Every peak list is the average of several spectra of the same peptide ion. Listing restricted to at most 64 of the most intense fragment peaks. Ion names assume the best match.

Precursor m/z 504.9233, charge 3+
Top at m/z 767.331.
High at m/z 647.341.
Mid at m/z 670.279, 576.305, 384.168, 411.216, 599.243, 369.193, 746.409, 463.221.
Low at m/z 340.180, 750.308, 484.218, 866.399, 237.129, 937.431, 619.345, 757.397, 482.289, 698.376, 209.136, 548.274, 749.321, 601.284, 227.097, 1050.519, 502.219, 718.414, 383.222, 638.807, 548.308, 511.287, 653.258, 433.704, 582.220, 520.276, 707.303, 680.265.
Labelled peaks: 369.19 (y3), 484.22 (y4), 599.24 (y5), 670.28 (y6), 767.33 (y7), 384.17 (y7++), 866.40 (y8), 433.70 (y8++), 937.43 (y9), 1050.52 (y10), 638.81 (y12++), 237.13 (b2), 463.22 (b4), 576.31 (b5), 647.34 (b6), 746.41 (b7), 582.22 (y5-NH3), 653.26 (y6-NH3), 749.32 (y7-H2O), 750.31 (y7-NH3), 209.14 (a2), 548.31 (a5), 619.35 (a6), 718.41 (a7), 227.10 (int(PE)), 340.18 (int(PEL)), 411.22 (int(PELA))
Best match: HVPELAVPADDHGR
Confidence: very high, 99%
Formula: C65H101N21O21
Calculated monoisotopic mass: 1511.7481 Da

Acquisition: Taxon: Zea mays. Fragmentation was carried out by CID.